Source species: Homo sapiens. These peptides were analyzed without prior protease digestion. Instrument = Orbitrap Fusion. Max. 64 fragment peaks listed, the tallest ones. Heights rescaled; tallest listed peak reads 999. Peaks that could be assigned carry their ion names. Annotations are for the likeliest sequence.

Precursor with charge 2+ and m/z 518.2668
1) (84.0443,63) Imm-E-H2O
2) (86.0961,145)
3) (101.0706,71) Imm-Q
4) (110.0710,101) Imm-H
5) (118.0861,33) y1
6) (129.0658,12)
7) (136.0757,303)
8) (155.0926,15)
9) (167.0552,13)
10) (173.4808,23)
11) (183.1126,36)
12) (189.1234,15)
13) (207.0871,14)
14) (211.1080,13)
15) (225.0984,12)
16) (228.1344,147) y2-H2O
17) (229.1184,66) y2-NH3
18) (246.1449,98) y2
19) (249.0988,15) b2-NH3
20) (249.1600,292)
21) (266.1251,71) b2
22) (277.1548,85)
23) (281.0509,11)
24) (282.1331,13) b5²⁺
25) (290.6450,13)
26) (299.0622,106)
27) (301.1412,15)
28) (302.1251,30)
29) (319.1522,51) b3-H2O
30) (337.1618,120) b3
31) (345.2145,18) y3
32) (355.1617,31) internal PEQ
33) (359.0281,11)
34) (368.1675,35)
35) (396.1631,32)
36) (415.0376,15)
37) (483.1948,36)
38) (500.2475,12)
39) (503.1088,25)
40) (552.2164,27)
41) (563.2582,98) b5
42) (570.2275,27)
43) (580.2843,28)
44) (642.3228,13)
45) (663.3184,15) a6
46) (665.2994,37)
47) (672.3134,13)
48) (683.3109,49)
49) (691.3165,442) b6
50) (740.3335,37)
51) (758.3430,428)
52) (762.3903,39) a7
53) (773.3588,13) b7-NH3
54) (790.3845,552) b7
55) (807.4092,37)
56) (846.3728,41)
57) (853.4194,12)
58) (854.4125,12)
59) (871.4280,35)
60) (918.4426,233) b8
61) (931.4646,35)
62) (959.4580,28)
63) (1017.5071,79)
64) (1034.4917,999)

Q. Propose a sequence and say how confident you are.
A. HQAPEQVQV (prob. 0.99)

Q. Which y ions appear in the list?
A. y1, y2 and y3.

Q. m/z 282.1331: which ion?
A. The signal at m/z 282.1331 corresponds to b5²⁺, namely the first 5 residues (HQAPE), charge 2+.

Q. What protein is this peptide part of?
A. Cholinephosphotransferase 1 (CHPT1, Q8WUD6), residues 387 to 395.

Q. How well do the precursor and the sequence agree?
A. Calc. m/z 518.2645, error +4.4 ppm.